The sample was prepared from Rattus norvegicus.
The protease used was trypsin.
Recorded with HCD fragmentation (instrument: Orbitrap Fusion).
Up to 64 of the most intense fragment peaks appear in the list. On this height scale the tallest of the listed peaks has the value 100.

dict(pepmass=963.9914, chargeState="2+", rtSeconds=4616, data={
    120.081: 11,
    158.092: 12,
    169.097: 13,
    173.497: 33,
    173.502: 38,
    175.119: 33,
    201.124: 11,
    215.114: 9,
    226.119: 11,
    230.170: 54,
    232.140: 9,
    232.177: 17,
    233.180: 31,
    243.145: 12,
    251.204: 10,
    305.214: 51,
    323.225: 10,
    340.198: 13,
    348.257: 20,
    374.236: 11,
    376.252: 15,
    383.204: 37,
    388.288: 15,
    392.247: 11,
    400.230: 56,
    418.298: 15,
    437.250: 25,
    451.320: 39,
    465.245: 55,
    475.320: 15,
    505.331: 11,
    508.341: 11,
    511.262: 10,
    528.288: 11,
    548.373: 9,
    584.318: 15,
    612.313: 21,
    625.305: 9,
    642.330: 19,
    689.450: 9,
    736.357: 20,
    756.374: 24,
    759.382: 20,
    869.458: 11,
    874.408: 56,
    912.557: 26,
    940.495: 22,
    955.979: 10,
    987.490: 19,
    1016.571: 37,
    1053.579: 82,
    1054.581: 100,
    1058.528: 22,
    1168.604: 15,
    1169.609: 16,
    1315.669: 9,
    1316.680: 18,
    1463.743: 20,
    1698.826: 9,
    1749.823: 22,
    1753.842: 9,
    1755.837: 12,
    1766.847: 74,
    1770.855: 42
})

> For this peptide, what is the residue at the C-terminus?
It is arginine (R).

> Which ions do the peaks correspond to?
y1 +R at 175.12, y2 +G at 232.14, y4 +PA at 400.23, y5 +Q at 528.29, y6 +N at 642.33, y7 +N at 756.37, y8 +I at 869.46, y9 +A at 940.50, y10 +I at 1053.58, y11 +D at 1168.60, y12 +F at 1315.67, b1 +[TMTpro]-C[Carbamidomethyl] at 465.25, b2 +F at 612.31, b3 +F at 759.38, b4 +D at 874.41, b5 +I at 987.49, b6 +A at 1058.53, y1-NH3 at 158.09, y2-NH3 at 215.11, y4-NH3 at 383.20, y5-NH3 at 511.26, y6-NH3 at 625.31, a1 at 437.25, a2 at 584.32, int(PA) at 169.10, int(QP) at 226.12, immonium F at 120.08, intact tag at 305.21, y10 iso1 at 1054.58, y11 iso1 at 1169.61

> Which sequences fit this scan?
[TMTpro]-C[Carbamidomethyl]FFDIAINNQPAGR (prob. 99%)

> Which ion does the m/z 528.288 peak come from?
m/z 528.288 = y5; the last 5 residues (QPAGR), charge 1+.

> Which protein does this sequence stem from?
Peptidyl-prolyl cis-trans isomerase G (Ppig, O55035), residues 10 to 23.

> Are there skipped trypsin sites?
Missed cleavages: none.